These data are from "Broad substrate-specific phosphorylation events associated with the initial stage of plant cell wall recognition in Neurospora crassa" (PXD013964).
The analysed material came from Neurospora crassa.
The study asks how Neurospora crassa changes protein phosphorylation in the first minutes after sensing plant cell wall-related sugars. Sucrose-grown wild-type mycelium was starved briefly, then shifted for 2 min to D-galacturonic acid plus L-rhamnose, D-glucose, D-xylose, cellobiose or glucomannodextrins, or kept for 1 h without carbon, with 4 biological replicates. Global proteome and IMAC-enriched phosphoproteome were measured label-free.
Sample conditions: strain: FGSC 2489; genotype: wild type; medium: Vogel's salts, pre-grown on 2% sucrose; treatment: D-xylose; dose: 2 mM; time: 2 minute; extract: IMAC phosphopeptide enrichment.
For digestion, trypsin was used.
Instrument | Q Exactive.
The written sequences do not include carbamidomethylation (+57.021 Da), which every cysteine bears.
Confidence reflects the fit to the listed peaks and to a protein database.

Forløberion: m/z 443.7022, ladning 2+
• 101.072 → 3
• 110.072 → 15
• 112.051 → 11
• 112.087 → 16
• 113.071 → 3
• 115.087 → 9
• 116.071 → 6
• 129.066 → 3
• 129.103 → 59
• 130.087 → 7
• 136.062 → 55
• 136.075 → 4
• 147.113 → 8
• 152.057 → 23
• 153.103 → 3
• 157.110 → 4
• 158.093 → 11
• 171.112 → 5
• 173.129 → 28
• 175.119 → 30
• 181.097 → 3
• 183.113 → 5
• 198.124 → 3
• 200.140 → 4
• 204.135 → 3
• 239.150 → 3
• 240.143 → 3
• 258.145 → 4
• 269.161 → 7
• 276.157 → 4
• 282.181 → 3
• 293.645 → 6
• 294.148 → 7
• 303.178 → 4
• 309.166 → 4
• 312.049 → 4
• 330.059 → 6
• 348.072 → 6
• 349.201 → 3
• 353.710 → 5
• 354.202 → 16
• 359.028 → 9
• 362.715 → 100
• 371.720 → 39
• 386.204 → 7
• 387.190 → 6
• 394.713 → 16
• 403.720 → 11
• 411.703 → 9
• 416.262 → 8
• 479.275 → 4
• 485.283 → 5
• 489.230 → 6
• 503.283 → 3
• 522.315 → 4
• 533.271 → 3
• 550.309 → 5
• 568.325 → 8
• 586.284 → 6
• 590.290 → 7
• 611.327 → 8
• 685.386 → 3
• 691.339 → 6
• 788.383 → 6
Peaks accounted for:
- 112.09: imm. R-17
- 157.11: y1-18
- 158.09: y1-17
- 175.12: y1
- 303.18: y3
- 394.71: p-98^2+
- 411.70: p-64^2+
- 416.26: y4
- 485.28: y5-98
Proposed peptide: RM[+15.9949]S[+79.9663]LGAR
P(correct): 90%
Modified residues: oxidation on M2 and phosphorylation on S3 | Formula: C31H60N13O13PS | Calculated monoisotopic mass: 885.3892 Da | Mass error: +0.7 ppm | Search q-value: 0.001 | Protein's organism: Neurospora crassa | Stretches of unproven order: R1-S3, G5-A6